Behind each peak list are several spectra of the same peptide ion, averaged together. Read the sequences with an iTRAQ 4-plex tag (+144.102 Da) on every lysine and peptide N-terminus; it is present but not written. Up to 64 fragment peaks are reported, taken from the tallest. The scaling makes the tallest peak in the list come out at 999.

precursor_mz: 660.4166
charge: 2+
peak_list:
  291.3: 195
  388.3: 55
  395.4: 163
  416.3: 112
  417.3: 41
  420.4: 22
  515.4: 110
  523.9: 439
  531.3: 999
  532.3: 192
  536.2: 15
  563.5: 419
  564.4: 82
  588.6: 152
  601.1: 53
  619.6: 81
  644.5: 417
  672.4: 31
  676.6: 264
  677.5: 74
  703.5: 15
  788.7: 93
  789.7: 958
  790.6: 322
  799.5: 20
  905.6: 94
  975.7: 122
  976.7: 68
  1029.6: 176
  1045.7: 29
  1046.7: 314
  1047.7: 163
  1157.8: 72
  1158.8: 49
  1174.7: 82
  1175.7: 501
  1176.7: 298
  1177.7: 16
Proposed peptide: EAADLIKK
ID confidence: high, 99%
Cleavages seen: 7 of 7; Organism: Arabidopsis thaliana; Residues whose order the peaks leave open: none
Assignments:
- 291.3: y1 +K
- 563.5: y2 +K
- 676.6: y3 +I
- 789.7: y4 +L
- 395.4: y4++
- 975.7: y6 +AD
- 1046.7: y7 +A
- 523.9: y7++
- 416.3: b3 +EAA
- 531.3: b4 +D
- 644.5: b5 +L
- 1029.6: b7 +IK
- 388.3: a3
- 417.3: b3 isotope
- 532.3: b4 isotope
- 564.4: y2 isotope
- 677.5: y3 isotope
- 790.6: y4 isotope
- 976.7: y6 isotope
- 1047.7: y7 isotope

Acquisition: The sample analysed here came from Arabidopsis thaliana. Fragmented using CID. Fragment m/z values are accurate only to about 0.5.